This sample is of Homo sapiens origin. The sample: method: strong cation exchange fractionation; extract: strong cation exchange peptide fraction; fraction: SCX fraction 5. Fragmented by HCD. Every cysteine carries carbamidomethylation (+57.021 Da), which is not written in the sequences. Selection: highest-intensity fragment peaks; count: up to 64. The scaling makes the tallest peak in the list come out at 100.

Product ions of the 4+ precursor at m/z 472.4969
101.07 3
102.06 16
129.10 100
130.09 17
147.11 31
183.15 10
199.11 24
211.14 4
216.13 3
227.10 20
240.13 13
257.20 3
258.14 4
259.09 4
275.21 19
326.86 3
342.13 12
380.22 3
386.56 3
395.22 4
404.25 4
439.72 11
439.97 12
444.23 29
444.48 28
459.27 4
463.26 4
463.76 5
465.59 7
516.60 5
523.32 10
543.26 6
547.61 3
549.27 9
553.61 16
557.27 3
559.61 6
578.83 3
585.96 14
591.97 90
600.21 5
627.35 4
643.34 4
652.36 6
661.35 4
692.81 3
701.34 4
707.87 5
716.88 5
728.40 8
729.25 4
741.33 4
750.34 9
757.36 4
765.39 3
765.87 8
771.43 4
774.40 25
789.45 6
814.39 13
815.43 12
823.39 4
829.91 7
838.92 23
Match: LPEDEEEKKKQEEKK
Confidence: secure, 99%
Next best: n/a
Mods: none
Matched intensity: 74%
Bonds covered: 12 of 14
Neutral mass: 1885.958 Da
Order not fixed by the main ion series: Q11-E12
Annotation: y1 at 147.11, y2 at 275.21, y3 at 404.25, y5 at 661.35, y6 at 789.45, y6^2 at 395.22, y7^2 at 459.27, y8^2 at 523.32, y10^2 at 652.36, y11^2 at 716.88, y12^2 at 774.40, y12^3 at 516.60, y13^2 at 838.92, y13^3 at 559.61, y14^3 at 591.97, y14^4 at 444.23, b2 at 211.14, y1-H2O at 129.10, y1-NH3 at 130.09, y2-H2O at 257.20, y4-H2O^2 at 258.14, y5-H2O at 643.34, y6-H2O at 771.43, y9-H2O^2 at 578.83, y11-H2O^2 at 707.87, y12-H2O^2 at 765.39, y13-H2O^2 at 829.91, a2 at 183.15, int. PE-CO at 199.11, int. PE at 227.10, int. EE at 259.09, int. PED at 342.13, int. PEDEE at 600.21, int. PEDEEE at 729.25, imm(Q) at 101.07, imm(E) at 102.06, y14^4+i at 444.48